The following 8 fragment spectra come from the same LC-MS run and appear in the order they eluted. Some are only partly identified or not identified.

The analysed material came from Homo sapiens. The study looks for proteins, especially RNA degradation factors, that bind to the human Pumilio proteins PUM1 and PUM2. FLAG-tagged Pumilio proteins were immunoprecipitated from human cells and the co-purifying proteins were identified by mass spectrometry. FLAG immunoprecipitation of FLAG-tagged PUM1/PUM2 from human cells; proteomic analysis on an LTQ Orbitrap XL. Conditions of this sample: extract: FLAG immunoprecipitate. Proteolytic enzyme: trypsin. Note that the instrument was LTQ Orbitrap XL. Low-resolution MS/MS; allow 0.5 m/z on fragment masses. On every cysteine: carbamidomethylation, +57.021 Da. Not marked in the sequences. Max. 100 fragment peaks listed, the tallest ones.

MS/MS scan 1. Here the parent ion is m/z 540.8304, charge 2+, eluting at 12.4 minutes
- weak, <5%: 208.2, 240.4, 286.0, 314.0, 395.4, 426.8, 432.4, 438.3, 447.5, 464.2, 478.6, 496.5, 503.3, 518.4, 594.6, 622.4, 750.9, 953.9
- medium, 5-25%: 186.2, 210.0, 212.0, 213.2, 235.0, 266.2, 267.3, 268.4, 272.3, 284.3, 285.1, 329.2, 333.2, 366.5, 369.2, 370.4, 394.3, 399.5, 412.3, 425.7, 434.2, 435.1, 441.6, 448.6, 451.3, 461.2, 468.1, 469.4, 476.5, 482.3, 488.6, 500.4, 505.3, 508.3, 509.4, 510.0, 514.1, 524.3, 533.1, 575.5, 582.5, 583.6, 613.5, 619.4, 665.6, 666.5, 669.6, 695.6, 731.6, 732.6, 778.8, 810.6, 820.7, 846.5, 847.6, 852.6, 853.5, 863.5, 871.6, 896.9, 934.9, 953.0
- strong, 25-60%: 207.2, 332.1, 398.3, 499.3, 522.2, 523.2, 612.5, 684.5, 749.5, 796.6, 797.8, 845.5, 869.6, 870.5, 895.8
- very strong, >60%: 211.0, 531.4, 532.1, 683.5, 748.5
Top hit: GKVLALSQHK (confidence 0.99)
Molecular formula: C48H85N15O13
Calculated mass: 1079.6451 Da
Measured neutral mass: 1079.646 Da
Marked peaks: {"186.2": "b2", "267.3": "b3-H2O or y2-NH3", "284.3": "y2", "285.1": "b3", "370.4": "a4", "394.3": "y3-H2O", "398.3": "b4", "399.5": "b4 isotope", "412.3": "y3", "448.6": "y8^2+", "469.4": "b5", "482.3": "y4-NH3", "499.3": "y4", "500.4": "y4 isotope", "532.1": "p-H2O^2+", "582.5": "b6", "583.6": "b6 isotope", "594.6": "y5-H2O", "612.5": "y5", "613.5": "y5 isotope", "669.6": "b7", "683.5": "y6", "684.5": "y6 isotope", "796.6": "y7", "797.8": "y7 isotope", "895.8": "y8", "896.9": "y8 isotope", "934.9": "b9"}

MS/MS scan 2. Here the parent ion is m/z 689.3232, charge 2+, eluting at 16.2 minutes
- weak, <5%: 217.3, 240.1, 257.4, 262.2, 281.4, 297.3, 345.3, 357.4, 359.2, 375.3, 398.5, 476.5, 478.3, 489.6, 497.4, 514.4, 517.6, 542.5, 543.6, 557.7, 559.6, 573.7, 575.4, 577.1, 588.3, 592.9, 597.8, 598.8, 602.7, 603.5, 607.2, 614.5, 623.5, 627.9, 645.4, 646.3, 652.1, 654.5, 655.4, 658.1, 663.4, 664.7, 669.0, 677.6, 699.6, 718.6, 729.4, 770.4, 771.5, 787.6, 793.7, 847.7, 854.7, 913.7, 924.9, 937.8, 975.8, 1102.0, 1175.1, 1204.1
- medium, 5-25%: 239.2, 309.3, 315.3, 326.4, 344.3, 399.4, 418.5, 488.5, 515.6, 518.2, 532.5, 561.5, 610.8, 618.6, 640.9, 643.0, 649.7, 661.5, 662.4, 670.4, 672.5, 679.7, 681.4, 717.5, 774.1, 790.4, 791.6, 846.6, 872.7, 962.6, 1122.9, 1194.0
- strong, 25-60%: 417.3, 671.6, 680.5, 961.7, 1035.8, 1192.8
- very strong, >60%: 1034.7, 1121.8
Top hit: GKASPFEEDQNR (confidence 0.99)
Molecular formula: C57H88N18O22
Calculated mass: 1376.6321 Da
Measured neutral mass: 1376.632 Da
Marked peaks: {"239.2": "b3-H2O", "257.4": "b3", "326.4": "b4-H2O", "344.3": "b4", "399.4": "y3-H2O", "417.3": "y3", "418.5": "y3 isotope", "514.4": "y4-H2O", "518.2": "y8^2+", "532.5": "y4", "561.5": "y9^2+", "661.5": "y5", "662.4": "y5 isotope", "680.5": "p-H2O^2+", "699.6": "b7-H2O", "717.5": "b7", "718.6": "b7 isotope", "790.4": "y6", "791.6": "y6 isotope", "846.6": "b8", "847.7": "b8 isotope", "961.7": "b9", "962.6": "b9 isotope", "1034.7": "y8", "1035.8": "y8 isotope", "1121.8": "y9", "1122.9": "y9 isotope", "1192.8": "y10"}

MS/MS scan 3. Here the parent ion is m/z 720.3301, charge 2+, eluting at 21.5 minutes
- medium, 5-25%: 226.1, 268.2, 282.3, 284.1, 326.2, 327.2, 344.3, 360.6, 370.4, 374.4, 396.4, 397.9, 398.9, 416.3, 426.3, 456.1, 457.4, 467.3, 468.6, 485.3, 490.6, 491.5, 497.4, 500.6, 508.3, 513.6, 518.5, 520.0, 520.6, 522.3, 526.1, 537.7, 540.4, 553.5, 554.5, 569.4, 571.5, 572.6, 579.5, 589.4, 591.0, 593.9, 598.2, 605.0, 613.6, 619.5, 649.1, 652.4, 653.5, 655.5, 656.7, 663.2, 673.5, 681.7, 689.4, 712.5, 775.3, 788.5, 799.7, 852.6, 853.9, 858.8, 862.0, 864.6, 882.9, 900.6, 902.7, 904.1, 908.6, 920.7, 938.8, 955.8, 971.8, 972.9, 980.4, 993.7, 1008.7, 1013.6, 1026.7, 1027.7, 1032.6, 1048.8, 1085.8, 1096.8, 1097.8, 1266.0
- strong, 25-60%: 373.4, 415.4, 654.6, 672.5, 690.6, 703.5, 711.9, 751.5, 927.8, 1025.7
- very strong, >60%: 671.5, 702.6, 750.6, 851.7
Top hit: EVVCTHCPPGQR (confidence 0.90)
Molecular formula: C58H94N20O19S2
Calculated mass: 1438.6446 Da
Measured neutral mass: 1438.646 Da
Marked peaks: {"360.6": "y3", "457.4": "y4", "554.5": "y5", "571.5": "b5-H2O", "589.4": "b5", "851.7": "y7", "852.6": "y7 isotope"}

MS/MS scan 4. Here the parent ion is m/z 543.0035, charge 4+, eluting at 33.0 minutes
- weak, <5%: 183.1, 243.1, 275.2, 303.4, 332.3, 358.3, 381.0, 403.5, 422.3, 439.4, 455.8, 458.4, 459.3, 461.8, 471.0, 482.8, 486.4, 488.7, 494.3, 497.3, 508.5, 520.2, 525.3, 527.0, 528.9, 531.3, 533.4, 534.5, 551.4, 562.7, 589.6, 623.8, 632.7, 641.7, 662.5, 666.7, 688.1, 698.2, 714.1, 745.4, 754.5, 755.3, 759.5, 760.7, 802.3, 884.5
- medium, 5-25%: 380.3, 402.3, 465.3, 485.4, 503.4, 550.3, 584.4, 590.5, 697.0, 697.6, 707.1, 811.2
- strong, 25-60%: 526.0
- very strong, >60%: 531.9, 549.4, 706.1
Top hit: ETAWGASHHSMSQPIM[+15.9949]VQR (confidence 0.90)
Molecular formula: C91H141N29O29S2
Calculated mass: 2167.9891 Da
Measured neutral mass: 2167.985 Da
Marked peaks: {"275.2": "y4^2+", "303.4": "y2", "380.3": "y6^2+", "402.3": "y3", "403.5": "y3 isotope", "503.4": "b14^3+", "549.4": "y4", "550.3": "y4 isotope", "697.0": "b13-H2O^2+", "706.1": "b13^2+", "754.5": "b14^2+", "759.5": "y6", "811.2": "b15^2+"}

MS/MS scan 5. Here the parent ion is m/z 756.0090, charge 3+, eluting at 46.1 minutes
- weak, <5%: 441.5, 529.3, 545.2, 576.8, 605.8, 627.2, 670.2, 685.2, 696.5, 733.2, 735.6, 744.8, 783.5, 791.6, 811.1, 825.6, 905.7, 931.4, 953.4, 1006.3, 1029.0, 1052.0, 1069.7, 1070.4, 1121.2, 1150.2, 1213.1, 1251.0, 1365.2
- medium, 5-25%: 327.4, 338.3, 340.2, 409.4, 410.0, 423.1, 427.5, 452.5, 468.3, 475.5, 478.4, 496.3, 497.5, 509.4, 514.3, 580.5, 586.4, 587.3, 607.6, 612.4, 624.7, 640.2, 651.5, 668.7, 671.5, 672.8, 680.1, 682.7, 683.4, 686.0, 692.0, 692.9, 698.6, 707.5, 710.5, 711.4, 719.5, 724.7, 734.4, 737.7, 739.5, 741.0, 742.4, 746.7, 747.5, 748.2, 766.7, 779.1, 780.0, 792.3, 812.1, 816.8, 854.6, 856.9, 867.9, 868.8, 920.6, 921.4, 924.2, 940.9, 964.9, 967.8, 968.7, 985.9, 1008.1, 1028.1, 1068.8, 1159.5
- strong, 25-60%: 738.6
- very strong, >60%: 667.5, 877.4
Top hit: [-17.0265]-QIDSSPVGGETDETTVSQNYR (confidence 0.99)
Molecular formula: C93H144N26O40
Calculated mass: 2265.0033 Da
Measured neutral mass: 2265.005 Da
Marked peaks: {"338.3": "y2", "340.2": "b3", "409.4": "b4-H2O", "427.5": "b4", "452.5": "y3", "496.3": "b5-H2O", "514.3": "b5", "580.5": "y4", "667.5": "y5", "710.5": "b7", "711.4": "b7 isotope", "766.7": "y6", "779.1": "y14^2+", "920.6": "y17^2+", "968.7": "y8"}

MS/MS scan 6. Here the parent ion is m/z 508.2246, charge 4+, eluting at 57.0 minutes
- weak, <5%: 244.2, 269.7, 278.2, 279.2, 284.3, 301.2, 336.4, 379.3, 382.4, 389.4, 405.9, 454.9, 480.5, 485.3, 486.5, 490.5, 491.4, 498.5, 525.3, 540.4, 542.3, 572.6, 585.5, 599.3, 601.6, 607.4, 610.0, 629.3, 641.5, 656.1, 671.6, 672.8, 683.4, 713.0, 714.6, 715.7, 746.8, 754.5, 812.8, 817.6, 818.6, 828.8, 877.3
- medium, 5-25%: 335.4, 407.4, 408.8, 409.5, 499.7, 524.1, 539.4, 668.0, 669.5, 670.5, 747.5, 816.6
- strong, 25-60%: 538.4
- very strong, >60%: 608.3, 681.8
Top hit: SHYLMHNYPAFMMEMK (confidence 0.90)
Molecular formula: C91H132N22O23S4
Calculated mass: 2028.8719 Da
Measured neutral mass: 2028.869 Da
Marked peaks: {"278.2": "y2", "335.4": "y5^2+", "389.4": "y3-H2O", "407.4": "y3", "408.8": "y6^2+", "524.1": "b8^2+", "538.4": "y4", "539.4": "y4 isotope", "572.6": "b9^2+", "669.5": "y5", "670.5": "y5 isotope", "816.6": "y6", "817.6": "y6 isotope"}

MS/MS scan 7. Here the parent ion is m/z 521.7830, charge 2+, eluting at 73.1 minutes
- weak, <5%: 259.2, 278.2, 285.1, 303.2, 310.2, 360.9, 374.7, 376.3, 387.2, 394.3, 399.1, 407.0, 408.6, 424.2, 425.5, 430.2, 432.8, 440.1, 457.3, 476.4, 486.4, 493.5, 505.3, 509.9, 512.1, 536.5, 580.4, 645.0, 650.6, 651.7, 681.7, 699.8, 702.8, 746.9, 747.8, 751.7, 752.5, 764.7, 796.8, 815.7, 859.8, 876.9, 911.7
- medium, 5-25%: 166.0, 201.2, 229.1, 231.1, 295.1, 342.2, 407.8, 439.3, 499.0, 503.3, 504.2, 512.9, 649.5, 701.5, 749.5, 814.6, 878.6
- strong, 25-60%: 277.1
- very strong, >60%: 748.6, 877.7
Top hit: FFVHSLHR (confidence 0.80)
Measured neutral mass: 1041.551 Da
Marked peaks: {"277.1": "b2-H2O", "295.1": "b2", "394.3": "b3", "425.5": "y3", "439.3": "y7-H2O^2+", "512.9": "p-H2O^2+", "649.5": "y5", "650.6": "y5 isotope", "748.6": "y6", "749.5": "y6 isotope", "877.7": "y7-H2O", "878.6": "y7-H2O isotope"}

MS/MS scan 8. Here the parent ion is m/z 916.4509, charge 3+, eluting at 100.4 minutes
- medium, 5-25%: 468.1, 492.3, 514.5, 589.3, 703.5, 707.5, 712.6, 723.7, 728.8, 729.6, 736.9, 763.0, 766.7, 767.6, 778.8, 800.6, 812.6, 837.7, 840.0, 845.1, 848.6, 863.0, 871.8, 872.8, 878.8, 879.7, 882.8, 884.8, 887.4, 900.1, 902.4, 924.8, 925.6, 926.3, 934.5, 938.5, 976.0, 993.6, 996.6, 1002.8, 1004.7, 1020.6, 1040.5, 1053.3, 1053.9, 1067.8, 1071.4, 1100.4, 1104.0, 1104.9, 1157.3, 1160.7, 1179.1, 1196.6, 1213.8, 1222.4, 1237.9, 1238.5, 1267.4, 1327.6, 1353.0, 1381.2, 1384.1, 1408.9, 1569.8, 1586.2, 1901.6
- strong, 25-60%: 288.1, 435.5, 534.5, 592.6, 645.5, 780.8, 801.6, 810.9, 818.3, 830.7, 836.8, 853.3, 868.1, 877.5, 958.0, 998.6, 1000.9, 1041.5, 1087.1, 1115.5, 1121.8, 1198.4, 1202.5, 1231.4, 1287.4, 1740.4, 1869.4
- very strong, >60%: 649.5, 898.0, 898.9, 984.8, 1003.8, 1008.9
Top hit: LAGELAGQEEEEALEGLEVMDVFLR (confidence 0.99)
Molecular formula: C119H191N29O43S
Calculated mass: 2746.3371 Da
Measured neutral mass: 2746.331 Da
Marked peaks: {"435.5": "y3", "534.5": "y4", "649.5": "y5", "810.9": "y14^2+", "984.8": "b19^2+", "998.6": "b10", "1121.8": "y9", "1157.3": "b22^2+", "1160.7": "y10-H2O", "1287.4": "b24^2+", "1327.6": "b13", "1569.8": "b15"}